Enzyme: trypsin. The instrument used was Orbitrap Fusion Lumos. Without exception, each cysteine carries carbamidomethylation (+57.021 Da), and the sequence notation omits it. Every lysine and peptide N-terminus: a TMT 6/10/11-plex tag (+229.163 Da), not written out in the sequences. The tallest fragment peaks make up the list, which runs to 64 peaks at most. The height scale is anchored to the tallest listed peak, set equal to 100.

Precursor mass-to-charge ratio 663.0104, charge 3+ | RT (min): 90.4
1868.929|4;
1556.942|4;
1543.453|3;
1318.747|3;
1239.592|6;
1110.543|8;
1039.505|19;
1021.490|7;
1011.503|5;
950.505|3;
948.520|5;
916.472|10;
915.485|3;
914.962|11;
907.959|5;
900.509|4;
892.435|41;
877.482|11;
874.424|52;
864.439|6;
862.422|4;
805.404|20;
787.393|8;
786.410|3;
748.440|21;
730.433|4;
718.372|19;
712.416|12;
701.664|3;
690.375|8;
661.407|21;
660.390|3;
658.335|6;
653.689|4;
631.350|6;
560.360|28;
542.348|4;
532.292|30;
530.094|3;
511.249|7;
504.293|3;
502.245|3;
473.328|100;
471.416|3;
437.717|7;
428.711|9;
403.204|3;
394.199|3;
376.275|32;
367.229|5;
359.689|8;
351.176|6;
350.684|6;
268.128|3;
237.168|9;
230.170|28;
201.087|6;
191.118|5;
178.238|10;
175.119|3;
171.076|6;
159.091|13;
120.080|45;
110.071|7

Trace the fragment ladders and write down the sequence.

A precursor at m/z 663.0104 with charge 3+ means a neutral mass of 1986.009 Da.

Reading the y ions from the C-terminus, with water plus a proton (19.018) as the start:
y1 376.275: +357.257 = K(+229.16)
y2 473.328: +97.053 = P
y3 560.360: +87.032 = S
y4 661.407: +101.047 = T
y5 748.440: +87.033 = S
y6 877.482: +129.042 = E
y7 948.520: +71.038 = A
Taking the last y ion from MH+ leaves 1038.50 = a gap, not read here

b series, read from the N-terminus, beginning at a proton (1.007):
b? 532.292: +531.285 = a gap, not read here
b? 718.372: +186.080 = W
b? 805.404: +87.032 = S
b? 892.435: +87.031 = S
b? 1039.505: +147.070 = F
b? 1110.543: +71.038 = A
b? 1239.592: +129.049 = E

Result: {531.285}WSSFAESTSPK, incomplete where a mass is shown.

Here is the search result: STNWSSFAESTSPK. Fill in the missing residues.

[TMT6plex]-STN weighs 531.286, for the gap of 531.285.
Its calculated mass is 1986.010 Da, and the precursor gives 1986.009.

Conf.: near certain, 99%
Fragment assignments:
mz,ion
120.080,imm. F
159.091,imm. W
201.087,internal AE
230.170,cleaved tag
237.168,y2^2
376.275,y1
473.328,y2
504.293,a3
532.292,b3
542.348,y3-H2O
560.360,y3
661.407,y4
690.375,a4
718.372,b4
730.433,y5-H2O
748.440,y5
787.393,b5-H2O
805.404,b5
864.439,a6
874.424,b6-H2O
877.482,y6
892.435,b6
948.520,y7
1011.503,a7
1021.490,b7-H2O
1039.505,b7
1110.543,b8
1239.592,b9